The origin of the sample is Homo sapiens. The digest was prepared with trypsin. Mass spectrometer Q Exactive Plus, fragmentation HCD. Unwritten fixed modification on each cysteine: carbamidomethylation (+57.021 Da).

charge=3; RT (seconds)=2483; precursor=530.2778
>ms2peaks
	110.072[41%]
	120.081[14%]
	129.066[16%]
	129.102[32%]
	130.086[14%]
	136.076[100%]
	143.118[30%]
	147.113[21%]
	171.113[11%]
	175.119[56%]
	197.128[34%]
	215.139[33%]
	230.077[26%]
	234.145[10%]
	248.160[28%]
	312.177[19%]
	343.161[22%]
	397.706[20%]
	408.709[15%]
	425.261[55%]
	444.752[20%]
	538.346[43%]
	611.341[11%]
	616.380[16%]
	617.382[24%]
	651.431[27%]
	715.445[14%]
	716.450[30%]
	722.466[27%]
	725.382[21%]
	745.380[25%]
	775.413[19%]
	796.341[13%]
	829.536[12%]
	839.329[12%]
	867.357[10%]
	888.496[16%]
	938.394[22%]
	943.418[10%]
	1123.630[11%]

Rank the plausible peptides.
VGN[Deamidated]GHSNEAALILHR, probability 90%

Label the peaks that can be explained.
  110.07 imm. H
  129.10 a2
  175.12 y1
  230.08 internal GN[Deamidated]G
  312.18 y2
  425.26 y3
  538.35 y4
  651.43 y5
  722.47 y6
  745.38 y14 2+
  867.36 b9
  938.39 b10
  1123.63 y10

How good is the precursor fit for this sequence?
-0.1 ppm, based on a calculated m/z of 530.2779.

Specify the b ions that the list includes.
b9 and b10.

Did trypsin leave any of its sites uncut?
No site was missed.

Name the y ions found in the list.
y1, y2, y3, y4, y5, y6, y10 and y14.